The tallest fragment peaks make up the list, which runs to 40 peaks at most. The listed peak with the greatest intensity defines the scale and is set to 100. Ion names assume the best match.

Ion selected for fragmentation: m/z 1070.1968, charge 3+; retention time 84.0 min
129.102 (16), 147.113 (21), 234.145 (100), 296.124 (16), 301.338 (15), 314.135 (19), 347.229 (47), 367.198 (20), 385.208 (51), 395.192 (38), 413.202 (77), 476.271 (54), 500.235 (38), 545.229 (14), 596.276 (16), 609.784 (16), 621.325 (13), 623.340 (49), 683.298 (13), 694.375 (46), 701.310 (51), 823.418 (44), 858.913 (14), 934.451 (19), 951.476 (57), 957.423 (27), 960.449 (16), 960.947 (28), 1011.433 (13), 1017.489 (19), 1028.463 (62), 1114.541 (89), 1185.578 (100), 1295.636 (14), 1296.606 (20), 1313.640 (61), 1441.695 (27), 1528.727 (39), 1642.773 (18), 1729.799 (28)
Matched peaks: 129.102 y1-H2O | 147.113 y1 | 367.198 b6-H2O++ | 609.784 b10++ | 621.325 y5 | 858.913 b15-NH3++ | 934.451 b8-H2O | 960.449 b17++ | 960.947 b17++ isotope | 1441.695 b26-NH3++
Top candidate: VTQREHSNEHVTESVADLLALEEPVDYK - 60% / another sequence or form - 40%
Observed mass: 3207.569 Da

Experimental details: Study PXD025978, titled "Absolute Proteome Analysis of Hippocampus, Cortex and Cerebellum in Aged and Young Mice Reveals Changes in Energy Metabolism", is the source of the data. The sample is from Mus musculus. Recorded for this sample: strain: C57BL/10J; extract: SDS lysate, MED FASP LysC and trypsin digest. Protein cleavage by trypsin. Precursors were fragmented using HCD; instrument: Q Exactive HF.